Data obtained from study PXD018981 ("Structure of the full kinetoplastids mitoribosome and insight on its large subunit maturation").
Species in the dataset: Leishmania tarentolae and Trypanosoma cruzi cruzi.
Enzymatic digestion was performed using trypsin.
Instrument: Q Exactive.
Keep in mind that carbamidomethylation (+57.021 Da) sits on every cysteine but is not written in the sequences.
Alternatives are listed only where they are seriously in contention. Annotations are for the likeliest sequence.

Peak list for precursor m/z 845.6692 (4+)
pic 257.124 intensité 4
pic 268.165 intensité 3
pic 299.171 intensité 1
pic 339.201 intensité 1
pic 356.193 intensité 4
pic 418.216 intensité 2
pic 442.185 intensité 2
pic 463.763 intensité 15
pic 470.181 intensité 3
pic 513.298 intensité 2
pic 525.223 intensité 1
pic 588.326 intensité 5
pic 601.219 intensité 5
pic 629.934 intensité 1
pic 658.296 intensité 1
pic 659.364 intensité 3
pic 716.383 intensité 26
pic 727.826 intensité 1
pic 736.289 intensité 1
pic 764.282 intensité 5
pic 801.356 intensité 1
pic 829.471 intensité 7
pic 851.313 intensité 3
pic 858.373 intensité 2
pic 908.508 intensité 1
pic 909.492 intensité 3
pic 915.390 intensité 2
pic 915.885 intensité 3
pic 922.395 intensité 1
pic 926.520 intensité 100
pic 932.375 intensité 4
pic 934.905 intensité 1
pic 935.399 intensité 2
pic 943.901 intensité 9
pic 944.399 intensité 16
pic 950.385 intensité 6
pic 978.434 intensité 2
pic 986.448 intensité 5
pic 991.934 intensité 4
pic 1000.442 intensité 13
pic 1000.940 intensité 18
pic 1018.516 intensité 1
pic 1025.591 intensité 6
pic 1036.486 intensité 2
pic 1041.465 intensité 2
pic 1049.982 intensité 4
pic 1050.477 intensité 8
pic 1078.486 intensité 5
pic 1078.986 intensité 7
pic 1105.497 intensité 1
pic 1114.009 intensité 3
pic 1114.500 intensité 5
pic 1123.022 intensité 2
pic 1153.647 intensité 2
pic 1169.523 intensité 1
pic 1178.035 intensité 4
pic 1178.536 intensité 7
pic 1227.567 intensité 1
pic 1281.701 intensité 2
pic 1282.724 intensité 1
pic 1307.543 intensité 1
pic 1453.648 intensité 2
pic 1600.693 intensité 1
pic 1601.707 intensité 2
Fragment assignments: 926.520 y9 | 716.383 y7 | 1000.940 b19++ 13C | 944.399 b18++ 13C | 463.763 y9++ | 1000.442 b19++ | 943.901 b18++ | 1050.477 b20++ 13C | 829.471 y8 | 1178.536 b23++ 13C | 1025.591 y10 | 950.385 b9 | 764.282 b7 | 601.219 b6 | 588.326 y5 | 1078.486 b10 | 932.375 b9-H2O | 1178.035 b23++ | 356.193 internal VGAQ | 991.934 b19-NH3++ | 257.124 internal GAQ | 1049.982 b20++ | 659.364 y6 | 851.313 b8 | 470.181 b5 | 909.492 y9-NH3 | 915.885 b17++ 13C | 1114.009 b22++ | 268.165 internal PIG | 1041.465 b20-NH3++ | 418.216 y3 | 1153.647 y11 | 935.399 b18-NH3++ | 1601.707 b14 | 858.373 b16++ | 1281.701 y13 | 915.390 b17++ | 513.298 y10++ | 442.185 a5 | 922.395 a9 | 339.201 internal PIGA | 1169.523 b23-NH3++ | 1227.567 b24++ | 801.356 b14++ | 299.171 internal AQV | 1105.497 b22-NH3++ | 1307.543 b12 | 934.905 b18-H2O++ | 727.826 b13++ | 736.289 a7
Candidate: GGSMHMYSVKNN(+0.98)FFGGNGIVGAQVPIGAGLGWR
Confidence: 45%
Lower-ranked matches: GGSMHMYSVKN(+0.98)NFFGGNGIVGAQVPIGAGLGWR, 40%; GGSMHMYSVKNNFFGGN(+0.98)GIVGAQVPIGAGLGWR, 10%
Too few site-determining ions to place the modification firmly.
Measured neutral mass: 3378.648 Da